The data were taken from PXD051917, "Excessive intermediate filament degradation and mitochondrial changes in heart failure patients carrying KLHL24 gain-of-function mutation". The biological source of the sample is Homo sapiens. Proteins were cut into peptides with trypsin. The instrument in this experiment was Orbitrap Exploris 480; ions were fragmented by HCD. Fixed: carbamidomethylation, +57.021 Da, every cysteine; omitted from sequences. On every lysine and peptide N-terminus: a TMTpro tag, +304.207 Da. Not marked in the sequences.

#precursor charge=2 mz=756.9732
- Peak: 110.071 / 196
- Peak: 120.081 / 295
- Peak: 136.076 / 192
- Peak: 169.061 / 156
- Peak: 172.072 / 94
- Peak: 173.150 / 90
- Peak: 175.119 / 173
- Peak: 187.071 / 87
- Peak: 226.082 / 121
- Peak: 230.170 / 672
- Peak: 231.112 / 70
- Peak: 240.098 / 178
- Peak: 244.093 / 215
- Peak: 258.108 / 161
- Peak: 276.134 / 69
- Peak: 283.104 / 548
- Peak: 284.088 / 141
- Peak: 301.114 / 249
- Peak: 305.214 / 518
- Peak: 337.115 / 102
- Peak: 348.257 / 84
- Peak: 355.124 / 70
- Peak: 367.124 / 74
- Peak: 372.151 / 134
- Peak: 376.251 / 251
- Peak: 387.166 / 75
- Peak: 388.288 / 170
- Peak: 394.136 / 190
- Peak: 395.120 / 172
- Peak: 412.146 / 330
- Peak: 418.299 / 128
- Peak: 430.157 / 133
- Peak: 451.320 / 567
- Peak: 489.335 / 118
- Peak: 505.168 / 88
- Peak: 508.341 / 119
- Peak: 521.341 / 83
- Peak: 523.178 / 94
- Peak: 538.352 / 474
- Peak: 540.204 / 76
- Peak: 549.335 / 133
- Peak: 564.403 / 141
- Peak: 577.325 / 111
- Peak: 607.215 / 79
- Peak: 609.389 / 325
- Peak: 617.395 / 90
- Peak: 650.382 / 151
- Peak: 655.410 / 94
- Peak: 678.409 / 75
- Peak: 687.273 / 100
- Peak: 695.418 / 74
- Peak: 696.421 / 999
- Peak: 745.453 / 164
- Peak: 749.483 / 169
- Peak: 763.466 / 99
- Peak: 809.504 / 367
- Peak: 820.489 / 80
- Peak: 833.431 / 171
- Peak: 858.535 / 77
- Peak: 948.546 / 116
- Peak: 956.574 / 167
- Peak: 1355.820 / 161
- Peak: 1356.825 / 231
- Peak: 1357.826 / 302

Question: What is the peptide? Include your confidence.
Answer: AIQQLFGK
Probability correct: 0.99
Not ruled out: none

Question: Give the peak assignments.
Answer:
y1 451.32
tag ion 305.21
F immonium 120.08
b1 376.25
b4 745.45
y2 508.34
b2 489.34
y3 655.41
b3 617.40
a1 348.26
b5 858.54

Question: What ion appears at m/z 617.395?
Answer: The peak at m/z 617.395 belongs to b3, i.e. the first 3 residues (AIQ), charge 1+.